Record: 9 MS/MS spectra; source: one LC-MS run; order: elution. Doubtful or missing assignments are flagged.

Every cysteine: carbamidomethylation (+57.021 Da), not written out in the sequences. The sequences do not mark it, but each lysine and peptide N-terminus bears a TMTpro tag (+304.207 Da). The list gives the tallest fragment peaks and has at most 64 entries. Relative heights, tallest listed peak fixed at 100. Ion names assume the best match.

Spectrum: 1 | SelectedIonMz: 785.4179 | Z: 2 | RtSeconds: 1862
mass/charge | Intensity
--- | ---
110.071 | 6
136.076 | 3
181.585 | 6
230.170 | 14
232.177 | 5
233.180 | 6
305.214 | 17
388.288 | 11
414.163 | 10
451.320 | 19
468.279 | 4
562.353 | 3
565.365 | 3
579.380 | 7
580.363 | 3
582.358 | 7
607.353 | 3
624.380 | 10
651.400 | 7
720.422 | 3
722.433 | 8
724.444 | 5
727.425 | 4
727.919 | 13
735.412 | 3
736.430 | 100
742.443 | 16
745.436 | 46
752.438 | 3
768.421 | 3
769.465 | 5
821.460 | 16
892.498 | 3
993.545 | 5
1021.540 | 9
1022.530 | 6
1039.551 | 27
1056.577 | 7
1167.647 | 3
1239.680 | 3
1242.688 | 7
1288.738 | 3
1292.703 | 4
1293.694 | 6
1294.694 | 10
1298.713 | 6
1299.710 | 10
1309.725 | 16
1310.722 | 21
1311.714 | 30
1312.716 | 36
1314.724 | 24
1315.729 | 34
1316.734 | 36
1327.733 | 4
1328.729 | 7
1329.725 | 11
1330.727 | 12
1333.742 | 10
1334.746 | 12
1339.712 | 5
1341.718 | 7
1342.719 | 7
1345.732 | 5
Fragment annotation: y(1) +K at 451.320 | y(2) +E at 580.363 | y(3) +A at 651.400 | b(1) +Y at 468.279 | b(2) +R at 624.380 | b(3) +Q at 752.438 | y(2)-H2O at 562.353 | y(4)-H3PO4 at 720.422 | b(2)-NH3 at 607.353 | b(3)-NH3 at 735.412 | b(4)-H3PO4 at 821.460 | b(5)-H3PO4 at 892.498 | b(6)-H3PO4 at 1021.540 | a(3) at 724.444 | prec-H3PO4 2+ at 736.430 | immonium Y at 136.076 | cleaved tag at 305.214
Match: YRQS[+79.9663]AEK - 85%; alternatively another sequence or form - 15%
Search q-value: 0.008
Residues the ladder does not order: none

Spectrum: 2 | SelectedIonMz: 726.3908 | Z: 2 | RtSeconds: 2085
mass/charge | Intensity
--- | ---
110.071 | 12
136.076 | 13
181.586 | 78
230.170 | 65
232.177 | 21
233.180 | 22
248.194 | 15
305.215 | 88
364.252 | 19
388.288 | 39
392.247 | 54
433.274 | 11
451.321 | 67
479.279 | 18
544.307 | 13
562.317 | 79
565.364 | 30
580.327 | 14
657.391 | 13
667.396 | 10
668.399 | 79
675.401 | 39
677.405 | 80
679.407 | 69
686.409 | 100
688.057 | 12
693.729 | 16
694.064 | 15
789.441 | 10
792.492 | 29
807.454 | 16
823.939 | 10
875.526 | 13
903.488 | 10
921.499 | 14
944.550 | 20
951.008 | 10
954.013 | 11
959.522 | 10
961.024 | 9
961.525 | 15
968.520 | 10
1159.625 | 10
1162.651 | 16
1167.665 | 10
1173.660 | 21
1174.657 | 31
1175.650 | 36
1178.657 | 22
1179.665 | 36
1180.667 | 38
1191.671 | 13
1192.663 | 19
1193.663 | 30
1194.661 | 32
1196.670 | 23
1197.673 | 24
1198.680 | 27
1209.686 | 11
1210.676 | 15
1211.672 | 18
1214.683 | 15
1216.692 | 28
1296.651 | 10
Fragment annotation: y(1) +K at 451.321 | y(2) +N at 565.364 | y(3) +N at 679.407 | y(4) +I at 792.492 | b(1) +S at 392.247 | b(2) +S at 479.279 | y(5)-H3PO4 at 875.526 | b(3)-H3PO4 at 562.317 | b(4)-H3PO4 at 675.401 | b(5)-H3PO4 at 789.441 | b(6)-H3PO4 at 903.488 | a(1) at 364.252 | prec-H3PO4 2+ at 677.405 | cleaved tag at 305.215
Match: SST[+79.9663]INNK - 95%
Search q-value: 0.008
Residues the ladder does not order: none

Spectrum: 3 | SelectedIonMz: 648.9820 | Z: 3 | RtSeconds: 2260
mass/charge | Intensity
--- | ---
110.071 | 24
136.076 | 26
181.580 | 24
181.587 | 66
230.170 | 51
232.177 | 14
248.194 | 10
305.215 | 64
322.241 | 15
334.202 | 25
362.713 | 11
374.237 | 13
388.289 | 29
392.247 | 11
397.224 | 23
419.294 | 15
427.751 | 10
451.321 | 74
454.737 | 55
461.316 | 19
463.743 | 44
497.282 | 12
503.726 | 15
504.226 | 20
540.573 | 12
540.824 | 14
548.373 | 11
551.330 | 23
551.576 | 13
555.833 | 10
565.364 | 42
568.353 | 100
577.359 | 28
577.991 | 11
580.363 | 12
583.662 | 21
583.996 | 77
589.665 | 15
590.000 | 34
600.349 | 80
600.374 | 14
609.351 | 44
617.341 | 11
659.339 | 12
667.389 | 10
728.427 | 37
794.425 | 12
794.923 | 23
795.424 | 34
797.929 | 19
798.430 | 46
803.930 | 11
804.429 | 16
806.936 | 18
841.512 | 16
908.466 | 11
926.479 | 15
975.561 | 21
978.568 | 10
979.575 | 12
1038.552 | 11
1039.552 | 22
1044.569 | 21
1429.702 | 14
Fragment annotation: y(1) +K at 451.321 | y(2) +N at 565.364 | y(3) +Y at 728.427 | y(4) +I at 841.512 | b(1) +R at 461.316 | b(2)-H2O at 580.363 | b(3)-H3PO4 2+ at 334.202 | b(4)-H3PO4 2+ at 362.713 | b(6)-H3PO4 2+ at 503.726 | immonium H at 110.071 | immonium Y at 136.076 | cleaved tag at 305.215
Match: RHS[+79.9663]GS[+79.9663]DIYNK - 90%
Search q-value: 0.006
Residues the ladder does not order: H2-D6

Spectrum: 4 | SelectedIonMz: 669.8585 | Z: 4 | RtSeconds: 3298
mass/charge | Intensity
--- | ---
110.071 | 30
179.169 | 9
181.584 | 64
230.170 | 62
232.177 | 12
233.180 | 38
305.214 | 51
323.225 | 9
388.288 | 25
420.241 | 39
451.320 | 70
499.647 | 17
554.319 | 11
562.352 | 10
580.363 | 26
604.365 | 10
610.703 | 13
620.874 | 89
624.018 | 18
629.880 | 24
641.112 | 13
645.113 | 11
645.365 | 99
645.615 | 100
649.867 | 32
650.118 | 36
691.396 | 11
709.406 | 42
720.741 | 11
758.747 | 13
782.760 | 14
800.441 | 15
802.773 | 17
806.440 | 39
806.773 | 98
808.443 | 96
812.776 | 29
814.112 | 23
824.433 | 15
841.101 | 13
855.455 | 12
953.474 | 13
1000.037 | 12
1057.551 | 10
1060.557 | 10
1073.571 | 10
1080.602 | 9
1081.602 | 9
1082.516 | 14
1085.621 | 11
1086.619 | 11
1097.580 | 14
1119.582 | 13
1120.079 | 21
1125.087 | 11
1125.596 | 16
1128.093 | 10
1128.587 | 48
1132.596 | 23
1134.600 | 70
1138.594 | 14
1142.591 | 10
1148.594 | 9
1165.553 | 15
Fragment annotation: y(1) +K at 451.320 | y(2) +E at 580.363 | y(3) +E at 709.406 | y(4) +D at 824.433 | y(5) +E at 953.474 | y(6) +E at 1082.516 | b(1) +D at 420.241 | y(2)-H2O at 562.352 | y(3)-H2O at 691.396 | y(7)-H3PO4 at 1165.553 | y(10)-H2O 2+ at 1120.079 | b(9)-H3PO4 2+ at 1000.037 | prec-H3PO4 4+ at 645.365 | cleaved tag at 305.214 | prec-H3PO4 4+ 13C at 645.615
Match: DKEKT[+79.9663]EEDEEK - 99%
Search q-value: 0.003
Residues the ladder does not order: K2-T5

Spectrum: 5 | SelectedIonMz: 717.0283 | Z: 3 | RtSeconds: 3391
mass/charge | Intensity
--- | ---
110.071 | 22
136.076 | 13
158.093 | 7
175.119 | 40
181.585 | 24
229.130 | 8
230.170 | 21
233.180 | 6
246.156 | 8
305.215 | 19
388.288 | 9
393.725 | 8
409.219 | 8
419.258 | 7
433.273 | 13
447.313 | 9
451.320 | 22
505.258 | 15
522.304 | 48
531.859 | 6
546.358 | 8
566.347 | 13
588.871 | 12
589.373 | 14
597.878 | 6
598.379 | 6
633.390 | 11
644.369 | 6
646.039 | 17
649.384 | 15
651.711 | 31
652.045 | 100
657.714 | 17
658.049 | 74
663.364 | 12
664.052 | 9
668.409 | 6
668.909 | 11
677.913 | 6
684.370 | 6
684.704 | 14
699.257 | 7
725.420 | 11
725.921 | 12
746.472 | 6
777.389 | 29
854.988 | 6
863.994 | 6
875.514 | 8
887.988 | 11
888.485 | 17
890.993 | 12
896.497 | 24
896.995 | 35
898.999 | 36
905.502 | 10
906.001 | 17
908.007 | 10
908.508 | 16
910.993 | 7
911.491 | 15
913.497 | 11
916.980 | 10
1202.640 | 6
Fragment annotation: y(1) +R at 175.119 | y(2) +A at 246.156 | y(3) +Y at 409.219 | y(4) +I at 522.304 | b(2) 2+ +KR at 447.313 | y(1)-NH3 at 158.093 | y(2)-NH3 at 229.130 | y(7)-H3PO4 at 777.389 | b(5)-H3PO4 2+ at 588.871 | prec-H3PO4 3+ at 684.370 | immonium Y at 136.076 | cleaved tag at 305.215 | b(5)-H3PO4 2+ 13C at 589.373 | prec-H3PO4 3+ 13C at 684.704
Match: KRVS[+79.9663]DAS[+79.9663]DIYAR - 85%; alternatively another sequence or form - 15%
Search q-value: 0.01
Residues the ladder does not order: K1-R2, V3-D8

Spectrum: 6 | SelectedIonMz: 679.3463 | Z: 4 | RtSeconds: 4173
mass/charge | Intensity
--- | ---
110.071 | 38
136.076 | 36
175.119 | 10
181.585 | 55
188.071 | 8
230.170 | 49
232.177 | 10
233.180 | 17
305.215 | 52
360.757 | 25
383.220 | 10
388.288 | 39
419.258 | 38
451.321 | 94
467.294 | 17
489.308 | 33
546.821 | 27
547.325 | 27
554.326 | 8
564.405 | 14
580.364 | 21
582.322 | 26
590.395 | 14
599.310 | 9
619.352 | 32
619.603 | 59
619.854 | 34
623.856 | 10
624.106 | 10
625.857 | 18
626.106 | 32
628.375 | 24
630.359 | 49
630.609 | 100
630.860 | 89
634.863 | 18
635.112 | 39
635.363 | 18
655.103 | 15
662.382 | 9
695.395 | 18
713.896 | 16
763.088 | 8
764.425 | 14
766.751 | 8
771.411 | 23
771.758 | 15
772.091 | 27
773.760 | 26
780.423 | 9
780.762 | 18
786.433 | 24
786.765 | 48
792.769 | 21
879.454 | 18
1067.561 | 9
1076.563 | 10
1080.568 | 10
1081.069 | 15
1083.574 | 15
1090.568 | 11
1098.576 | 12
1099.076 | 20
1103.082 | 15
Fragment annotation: y(1) +K at 451.321 | y(3) 2+ +IR at 360.757 | b(1) +N at 419.258 | b(2) +Y at 582.322 | y(2)-NH3 at 590.395 | y(6)-H3PO4 2+ at 489.308 | y(7)-H3PO4 2+ at 546.821 | b(4)-H3PO4 at 764.425 | b(5)-H3PO4 at 879.454 | b(7)-H3PO4 2+ at 713.896 | b(8)-H3PO4 2+ at 771.411 | a(2) at 554.326 | immonium Y at 136.076 | cleaved tag at 305.215 | y(7)-H3PO4 2+ 13C at 547.325
Match: NYLS[+79.9663]DKDDS[+79.9663]TSIRK - 30%; alternatively NYLS[+79.9663]DKDDSTS[+79.9663]IRK - 25%; alternatively NYLS[+79.9663]DKDDST[+79.9663]SIRK - 20%; alternatively another sequence or form - 25%
Too few site-determining ions to place the modification firmly.

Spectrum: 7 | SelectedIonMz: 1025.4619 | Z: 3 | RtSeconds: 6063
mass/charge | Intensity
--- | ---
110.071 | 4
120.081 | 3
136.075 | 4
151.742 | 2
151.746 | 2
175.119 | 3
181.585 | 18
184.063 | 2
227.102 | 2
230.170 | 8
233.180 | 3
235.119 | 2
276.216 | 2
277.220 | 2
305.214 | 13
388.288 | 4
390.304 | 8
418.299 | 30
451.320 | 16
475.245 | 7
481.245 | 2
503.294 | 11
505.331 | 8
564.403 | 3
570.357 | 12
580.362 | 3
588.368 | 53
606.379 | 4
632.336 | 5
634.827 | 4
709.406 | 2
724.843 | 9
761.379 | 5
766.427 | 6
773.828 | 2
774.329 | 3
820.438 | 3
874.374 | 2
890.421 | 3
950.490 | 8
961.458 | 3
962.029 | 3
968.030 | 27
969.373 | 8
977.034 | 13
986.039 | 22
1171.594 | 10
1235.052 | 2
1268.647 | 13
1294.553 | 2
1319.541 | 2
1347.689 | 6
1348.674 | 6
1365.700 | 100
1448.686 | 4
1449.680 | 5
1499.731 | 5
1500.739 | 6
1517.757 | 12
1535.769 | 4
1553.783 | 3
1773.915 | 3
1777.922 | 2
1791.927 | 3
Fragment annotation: none
Match: unassigned

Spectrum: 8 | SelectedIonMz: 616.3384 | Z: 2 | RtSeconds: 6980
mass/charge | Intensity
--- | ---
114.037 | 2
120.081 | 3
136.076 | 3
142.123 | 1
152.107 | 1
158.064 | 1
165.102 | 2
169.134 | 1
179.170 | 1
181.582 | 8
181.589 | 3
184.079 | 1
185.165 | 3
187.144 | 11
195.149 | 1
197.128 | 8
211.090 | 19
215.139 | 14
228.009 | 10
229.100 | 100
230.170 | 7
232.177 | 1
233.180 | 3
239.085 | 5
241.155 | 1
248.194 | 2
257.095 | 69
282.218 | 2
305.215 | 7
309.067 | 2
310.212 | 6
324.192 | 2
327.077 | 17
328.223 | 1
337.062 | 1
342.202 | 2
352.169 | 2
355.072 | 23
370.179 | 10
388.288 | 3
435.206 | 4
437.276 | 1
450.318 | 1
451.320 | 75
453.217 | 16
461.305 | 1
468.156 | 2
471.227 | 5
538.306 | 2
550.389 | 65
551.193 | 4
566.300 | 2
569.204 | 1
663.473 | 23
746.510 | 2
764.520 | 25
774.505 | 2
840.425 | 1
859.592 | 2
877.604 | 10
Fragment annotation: none
Match: unknown

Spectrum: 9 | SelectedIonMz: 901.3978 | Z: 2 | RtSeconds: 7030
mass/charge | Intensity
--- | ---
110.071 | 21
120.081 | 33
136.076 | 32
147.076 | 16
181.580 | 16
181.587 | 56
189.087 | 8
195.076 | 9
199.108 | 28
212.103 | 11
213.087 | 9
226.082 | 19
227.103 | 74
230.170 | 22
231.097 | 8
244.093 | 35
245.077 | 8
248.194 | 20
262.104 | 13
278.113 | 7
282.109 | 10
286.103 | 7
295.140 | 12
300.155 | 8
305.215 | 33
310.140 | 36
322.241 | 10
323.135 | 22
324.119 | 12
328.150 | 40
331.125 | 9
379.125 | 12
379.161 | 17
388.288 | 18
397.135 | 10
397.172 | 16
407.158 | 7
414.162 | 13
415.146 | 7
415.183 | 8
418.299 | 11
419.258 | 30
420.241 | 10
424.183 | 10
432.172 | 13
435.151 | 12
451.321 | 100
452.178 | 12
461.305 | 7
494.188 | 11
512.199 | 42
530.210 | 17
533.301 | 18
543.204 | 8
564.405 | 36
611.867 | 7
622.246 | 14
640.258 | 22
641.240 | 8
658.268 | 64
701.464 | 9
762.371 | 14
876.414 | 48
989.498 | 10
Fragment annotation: none
Match: no reliable match

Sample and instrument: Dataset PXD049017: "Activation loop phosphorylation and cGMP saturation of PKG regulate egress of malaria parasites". The biological source of the sample is Plasmodium falciparum 3D7. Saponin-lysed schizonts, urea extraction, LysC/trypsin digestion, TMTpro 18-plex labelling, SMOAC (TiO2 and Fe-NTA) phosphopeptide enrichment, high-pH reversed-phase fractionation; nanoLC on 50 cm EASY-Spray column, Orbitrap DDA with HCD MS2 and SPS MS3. Digestion of the proteins employed trypsin. MS/MS on Orbitrap Eclipse, fragmentation by HCD.